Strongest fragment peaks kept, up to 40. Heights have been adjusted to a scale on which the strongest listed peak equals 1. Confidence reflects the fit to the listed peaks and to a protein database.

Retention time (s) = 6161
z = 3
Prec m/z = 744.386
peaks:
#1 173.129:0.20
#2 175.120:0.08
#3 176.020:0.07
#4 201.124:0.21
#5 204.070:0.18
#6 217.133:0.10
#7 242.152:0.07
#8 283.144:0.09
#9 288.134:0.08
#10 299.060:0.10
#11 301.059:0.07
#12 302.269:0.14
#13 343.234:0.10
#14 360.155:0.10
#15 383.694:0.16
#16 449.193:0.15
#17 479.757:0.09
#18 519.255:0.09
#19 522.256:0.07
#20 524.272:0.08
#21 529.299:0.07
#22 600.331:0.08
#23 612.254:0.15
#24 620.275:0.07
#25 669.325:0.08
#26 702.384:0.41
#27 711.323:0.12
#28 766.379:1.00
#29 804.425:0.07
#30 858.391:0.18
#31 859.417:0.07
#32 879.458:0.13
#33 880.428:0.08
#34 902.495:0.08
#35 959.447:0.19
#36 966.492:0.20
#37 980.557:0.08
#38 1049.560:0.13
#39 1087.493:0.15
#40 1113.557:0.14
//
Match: LSSAAVAGFTAAAFSLPFDM(ox)LK
Estimated probability: 0.90
Modifications: oxidation on M20 | Backbone bonds with an ion: 10 of 21 | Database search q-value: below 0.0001 | Protein: Oxoglutarate/malate translocator (Esi_0206_0009, D8LI74) | Location: 213-234 | Taxon: Ectocarpus siliculosus | Stretches of unproven order: L1-S2, S3-V6, G8-F9, T10-A13, D19-K22
Marked peaks: 766.379 (y6), 702.384 (y6-CH4SO), 201.124 (b2), 966.492 (y8), 173.129 (a2), 383.694 (y6++), 1113.557 (y9), 1049.560 (y9-CH4SO), 879.458 (y7), 360.155 (internal PFD), 343.234 (y3-CH4SO), 669.325 (y5), 600.331 (b7), 902.495 (y8-CH4SO), 529.299 (b6), 804.425 (b9), 620.275 (internal PFDM(ox)L), 522.256 (y4)

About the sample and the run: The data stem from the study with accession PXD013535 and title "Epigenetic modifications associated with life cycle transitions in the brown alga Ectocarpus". Derived from Ectocarpus siliculosus. The peptides come from proteins digested with trypsin. Fragment spectra were generated by HCD and measured on Q Exactive HF-X.